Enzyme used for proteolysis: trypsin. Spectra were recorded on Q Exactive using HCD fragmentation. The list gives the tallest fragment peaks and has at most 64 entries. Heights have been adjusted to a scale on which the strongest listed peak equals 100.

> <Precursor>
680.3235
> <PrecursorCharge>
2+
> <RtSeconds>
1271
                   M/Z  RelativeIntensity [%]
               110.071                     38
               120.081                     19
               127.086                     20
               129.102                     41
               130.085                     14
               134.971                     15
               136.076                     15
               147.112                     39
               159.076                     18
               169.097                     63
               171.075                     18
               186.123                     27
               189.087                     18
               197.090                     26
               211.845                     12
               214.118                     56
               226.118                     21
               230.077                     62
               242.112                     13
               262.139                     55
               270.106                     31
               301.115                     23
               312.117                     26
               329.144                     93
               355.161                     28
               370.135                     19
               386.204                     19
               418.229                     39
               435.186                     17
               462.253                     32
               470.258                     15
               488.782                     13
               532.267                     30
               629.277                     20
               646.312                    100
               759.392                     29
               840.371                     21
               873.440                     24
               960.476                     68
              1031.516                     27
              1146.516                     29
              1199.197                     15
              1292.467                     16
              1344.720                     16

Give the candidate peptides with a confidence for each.
VNDASNINNGVDK
Est. probability: 99%
Other contenders: n/a

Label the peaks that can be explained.
646.312 (y6); 329.144 (b3); 960.476 (y9); 230.077 (ND internal); 214.118 (b2); 262.139 (y2); 129.102 (y1-18); 147.112 (y1); 418.229 (y4); 532.267 (y5); 759.392 (y7); 186.123 (a2); 1031.516 (y10); 197.090 (b2-17); 312.117 (b3-17); 873.440 (y8); 301.115 (NDA internal); 386.204 (ASNI internal); 159.076 (AS internal); 130.085 (y1-17)

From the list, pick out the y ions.
y1, y2, y4, y5, y6, y7, y8, y9 and y10.

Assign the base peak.
You are looking at y6 at m/z 646.312, which corresponds to the last 6 residues (NNGVDK), charge 1+.